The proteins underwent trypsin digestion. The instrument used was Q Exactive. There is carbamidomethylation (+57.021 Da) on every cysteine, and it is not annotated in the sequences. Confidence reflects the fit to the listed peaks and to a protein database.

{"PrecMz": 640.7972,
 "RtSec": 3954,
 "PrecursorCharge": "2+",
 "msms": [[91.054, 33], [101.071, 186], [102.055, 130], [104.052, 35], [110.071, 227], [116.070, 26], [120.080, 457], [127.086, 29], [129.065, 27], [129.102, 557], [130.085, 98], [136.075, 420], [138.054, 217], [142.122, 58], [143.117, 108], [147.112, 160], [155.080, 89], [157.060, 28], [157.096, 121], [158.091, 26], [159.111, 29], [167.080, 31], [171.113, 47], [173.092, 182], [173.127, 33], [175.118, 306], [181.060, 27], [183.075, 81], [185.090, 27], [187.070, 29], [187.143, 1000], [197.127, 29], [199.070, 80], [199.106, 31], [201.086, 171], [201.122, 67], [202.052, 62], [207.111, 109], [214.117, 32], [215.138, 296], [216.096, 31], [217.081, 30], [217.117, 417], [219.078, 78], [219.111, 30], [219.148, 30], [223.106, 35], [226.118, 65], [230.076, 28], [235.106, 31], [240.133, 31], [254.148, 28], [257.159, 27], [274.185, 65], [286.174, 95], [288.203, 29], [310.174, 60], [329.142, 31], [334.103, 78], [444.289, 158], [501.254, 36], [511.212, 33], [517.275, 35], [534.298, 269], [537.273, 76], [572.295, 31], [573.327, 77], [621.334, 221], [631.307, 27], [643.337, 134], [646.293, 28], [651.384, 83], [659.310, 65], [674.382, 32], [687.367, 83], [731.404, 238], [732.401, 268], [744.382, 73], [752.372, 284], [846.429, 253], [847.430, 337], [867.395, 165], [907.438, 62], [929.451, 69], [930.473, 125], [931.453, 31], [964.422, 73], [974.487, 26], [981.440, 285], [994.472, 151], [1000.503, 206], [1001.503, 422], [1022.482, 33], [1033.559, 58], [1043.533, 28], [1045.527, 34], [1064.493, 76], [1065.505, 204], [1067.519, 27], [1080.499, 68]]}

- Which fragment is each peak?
  175.118,y1
274.185,y2
534.298,y4
621.334,y5
752.372,y6
867.395,y7
981.440,y8
1080.499,y9
201.086,b2
158.091,y1-NH3
257.159,y2-NH3
517.275,y4-NH3
964.422,y8-NH3
183.075,b2-H2O
511.212,b5-H2O
102.055,a1
173.092,a2
329.142,int(VND)
334.103,int(DMS)
104.052,M immonium
136.075,Y immonium

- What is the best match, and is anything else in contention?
  * EAVNDMSPYVR | 99%

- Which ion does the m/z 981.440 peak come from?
  Assignment for m/z 981.440: y8, i.e. the last 8 residues (NDMSPYVR), charge 1+.

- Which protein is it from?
  AP-3 complex subunit beta (MEDL_63553, A0A8S3V666), residues 89 to 99; number of other genes with the same peptide: 1.